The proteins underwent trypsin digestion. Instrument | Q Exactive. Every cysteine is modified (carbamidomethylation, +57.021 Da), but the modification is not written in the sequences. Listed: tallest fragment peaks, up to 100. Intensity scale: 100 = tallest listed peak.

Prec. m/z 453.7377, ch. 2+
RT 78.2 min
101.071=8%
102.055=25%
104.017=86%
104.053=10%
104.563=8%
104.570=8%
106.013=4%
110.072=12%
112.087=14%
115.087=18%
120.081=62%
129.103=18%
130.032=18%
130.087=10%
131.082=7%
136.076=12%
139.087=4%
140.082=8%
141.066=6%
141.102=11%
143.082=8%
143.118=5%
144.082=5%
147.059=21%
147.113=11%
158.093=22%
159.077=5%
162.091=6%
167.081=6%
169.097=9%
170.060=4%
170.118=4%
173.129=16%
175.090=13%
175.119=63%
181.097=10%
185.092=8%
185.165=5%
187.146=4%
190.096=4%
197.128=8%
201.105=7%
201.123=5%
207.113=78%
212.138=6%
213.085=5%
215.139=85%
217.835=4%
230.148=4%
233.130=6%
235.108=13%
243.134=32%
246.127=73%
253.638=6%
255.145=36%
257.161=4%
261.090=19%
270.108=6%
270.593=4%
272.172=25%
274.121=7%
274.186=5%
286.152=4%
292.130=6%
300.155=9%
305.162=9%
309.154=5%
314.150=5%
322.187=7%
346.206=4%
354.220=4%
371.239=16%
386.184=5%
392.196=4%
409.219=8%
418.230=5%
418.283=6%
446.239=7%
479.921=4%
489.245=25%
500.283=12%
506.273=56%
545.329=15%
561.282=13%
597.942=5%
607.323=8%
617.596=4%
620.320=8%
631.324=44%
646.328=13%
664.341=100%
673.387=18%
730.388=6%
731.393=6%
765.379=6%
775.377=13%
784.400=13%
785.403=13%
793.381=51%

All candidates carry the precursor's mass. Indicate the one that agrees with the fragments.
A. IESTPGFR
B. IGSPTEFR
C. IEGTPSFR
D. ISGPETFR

C

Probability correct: 0.99
Peak assignments:
Imm-E 102.055
Imm-R-NH3 112.087
Imm-F 120.081
y1-NH3 158.093
y1 175.119
a2 215.139
b2 243.134
y4^2 253.638
b3 300.155
y2-NH3 305.162
y2 322.187
y3-NH3 392.196
y3 409.219
y4-NH3 489.245
y4 506.273
y5 607.323
y6-H2O 646.328
y6 664.341
y7-H2O 775.377
y7 793.381